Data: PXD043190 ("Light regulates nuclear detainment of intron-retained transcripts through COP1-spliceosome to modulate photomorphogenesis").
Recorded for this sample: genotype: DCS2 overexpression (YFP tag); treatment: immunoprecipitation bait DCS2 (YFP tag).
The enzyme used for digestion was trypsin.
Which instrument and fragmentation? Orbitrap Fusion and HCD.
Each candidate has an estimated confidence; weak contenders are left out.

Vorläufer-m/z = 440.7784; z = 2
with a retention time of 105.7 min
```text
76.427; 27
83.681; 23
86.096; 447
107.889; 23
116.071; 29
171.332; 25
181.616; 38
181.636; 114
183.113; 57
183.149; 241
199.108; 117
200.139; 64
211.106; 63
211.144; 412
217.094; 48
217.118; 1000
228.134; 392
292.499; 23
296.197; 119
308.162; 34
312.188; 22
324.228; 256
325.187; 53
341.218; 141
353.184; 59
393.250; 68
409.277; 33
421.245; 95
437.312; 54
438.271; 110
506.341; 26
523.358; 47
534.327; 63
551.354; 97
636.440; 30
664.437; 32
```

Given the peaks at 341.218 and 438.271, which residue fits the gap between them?
Observed 97.053, residue mass 97.053, matched to proline (P).

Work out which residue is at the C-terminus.
The residue is threonine (T).

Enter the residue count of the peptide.
8 amino acid residues.

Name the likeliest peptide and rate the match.
LNLPILPT
Conf.: 98%
Other candidates: none found

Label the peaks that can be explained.
  86.096 L/I immonium
  183.149 LP-CO internal
  199.108 y2-H2O
  200.139 a2
  211.106 b2-NH3
  211.144 LP internal
  217.118 y2
  228.134 b2
  312.188 y3-H2O
  324.228 LPI internal
  325.187 NLP internal
  341.218 b3
  421.245 b4-NH3
  437.312 LPIL internal
  438.271 b4
  523.358 a5
  534.327 b5-NH3
  551.354 b5
  636.440 a6
  664.437 b6